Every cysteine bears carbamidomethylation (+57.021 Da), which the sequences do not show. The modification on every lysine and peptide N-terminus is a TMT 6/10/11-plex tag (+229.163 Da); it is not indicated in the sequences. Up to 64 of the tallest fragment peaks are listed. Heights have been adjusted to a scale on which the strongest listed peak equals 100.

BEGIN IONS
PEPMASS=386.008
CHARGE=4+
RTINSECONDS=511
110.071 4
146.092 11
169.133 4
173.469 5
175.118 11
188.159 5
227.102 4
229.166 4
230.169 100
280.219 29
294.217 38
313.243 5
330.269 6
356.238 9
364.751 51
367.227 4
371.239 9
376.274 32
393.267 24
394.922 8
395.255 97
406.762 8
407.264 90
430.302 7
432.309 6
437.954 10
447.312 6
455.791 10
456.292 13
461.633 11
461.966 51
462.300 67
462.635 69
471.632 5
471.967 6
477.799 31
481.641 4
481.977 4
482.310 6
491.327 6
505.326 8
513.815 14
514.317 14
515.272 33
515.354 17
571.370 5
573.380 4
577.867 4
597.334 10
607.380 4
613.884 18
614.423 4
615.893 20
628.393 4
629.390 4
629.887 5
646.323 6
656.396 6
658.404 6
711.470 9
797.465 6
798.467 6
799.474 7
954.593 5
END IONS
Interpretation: KPEPVRK (very strong)
Modified residues: only the fixed ones
Calculated mass: 1540.0069 Da
Explained intensity: 37%
Bonds covered: 5 of 6
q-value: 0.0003
From protein: Lon protease homolog, mitochondrial (PIM1, G0S8D7)
Protein's organism: Chaetomium thermophilum
Residues whose order the peaks leave open: P2-E3
Marked peaks: 230.169 = cleaved tag; 294.217 = b1++; 356.238 = y4-NH3++; 364.751 = y4++; 376.274 = y1+; 407.264 = b3++; 455.791 = b4++; 477.799 = y6++; 505.326 = b5++; 515.354 = y2-NH3+; 614.423 = y3-NH3+; 711.470 = y4-NH3+; 954.593 = y6+

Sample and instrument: Biological source: Thermochaetoides thermophila. Conditions of this sample: strain: CGMCC 3.17990; material: mycelium; medium: CCM medium; time: 3 days growth; temperature: 30, 50 and 55 °C mixed in one TMT set; fraction: 7. Enzyme: trypsin. The peptide ions were fragmented by HCD; the mass spectrometer was Q Exactive Plus.